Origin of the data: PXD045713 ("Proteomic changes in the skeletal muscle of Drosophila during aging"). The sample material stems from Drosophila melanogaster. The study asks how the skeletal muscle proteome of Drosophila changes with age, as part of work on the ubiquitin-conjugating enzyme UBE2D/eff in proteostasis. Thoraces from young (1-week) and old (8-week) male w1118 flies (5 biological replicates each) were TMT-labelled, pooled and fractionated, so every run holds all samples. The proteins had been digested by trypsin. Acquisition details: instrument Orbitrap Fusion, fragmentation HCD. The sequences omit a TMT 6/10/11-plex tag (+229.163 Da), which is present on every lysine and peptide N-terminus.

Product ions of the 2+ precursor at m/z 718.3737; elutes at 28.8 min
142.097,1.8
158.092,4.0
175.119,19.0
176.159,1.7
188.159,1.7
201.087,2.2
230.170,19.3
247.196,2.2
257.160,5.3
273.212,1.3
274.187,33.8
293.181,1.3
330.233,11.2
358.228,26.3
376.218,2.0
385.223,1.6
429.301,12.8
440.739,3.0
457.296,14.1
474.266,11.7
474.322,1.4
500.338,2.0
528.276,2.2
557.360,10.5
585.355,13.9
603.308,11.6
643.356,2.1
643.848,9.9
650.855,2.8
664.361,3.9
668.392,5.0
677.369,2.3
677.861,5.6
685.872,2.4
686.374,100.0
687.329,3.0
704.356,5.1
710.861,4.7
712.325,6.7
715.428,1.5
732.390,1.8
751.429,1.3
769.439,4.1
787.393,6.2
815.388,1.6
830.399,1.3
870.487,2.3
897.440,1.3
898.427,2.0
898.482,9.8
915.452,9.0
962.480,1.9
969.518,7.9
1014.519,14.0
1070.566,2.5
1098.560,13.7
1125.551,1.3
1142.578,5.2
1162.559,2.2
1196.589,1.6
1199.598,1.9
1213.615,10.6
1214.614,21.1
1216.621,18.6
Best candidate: QVQM(+15.99)TEAEVR [99%]
Mods: oxidation on M4; Formula: C56[13C]4H103N16[15N]O21S; Monoisotopic mass: 1434.7340 Da; Precursor mass error: -0.8 ppm; Matched intensity: 73%; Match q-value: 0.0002; Protein: Serine/threonine-protein phosphatase beta isoform (flw, P48462); Protein positions: 26-35; Taxon: Drosophila melanogaster; Observed mass: 1434.733 Da
Assignments: 686.374 (prec-CH4SO 2+) | 274.187 (y2) | 358.228 (b1) | 230.170 (cleaved tag) | 175.119 (y1) | 457.296 (b2) | 1014.519 (y9-CH4SO) | 585.355 (b3) | 1098.560 (b8-CH4SO) | 429.301 (a2) | 474.266 (y4) | 603.308 (y5) | 330.233 (a1) | 557.360 (a3) | 898.482 (b6-CH4SO) | 915.452 (y8-CH4SO) | 969.518 (b7-CH4SO) | 787.393 (y7-CH4SO) | 257.160 (y2-NH3) | 704.356 (y6) | 668.392 (b4-CH4SO) | 769.439 (b5-CH4SO) | 158.092 (y1-NH3) | 687.329 (y6-NH3) | 1162.559 (b8) | 962.480 (b6) | 732.390 (b4) | 385.223 (y3-H2O)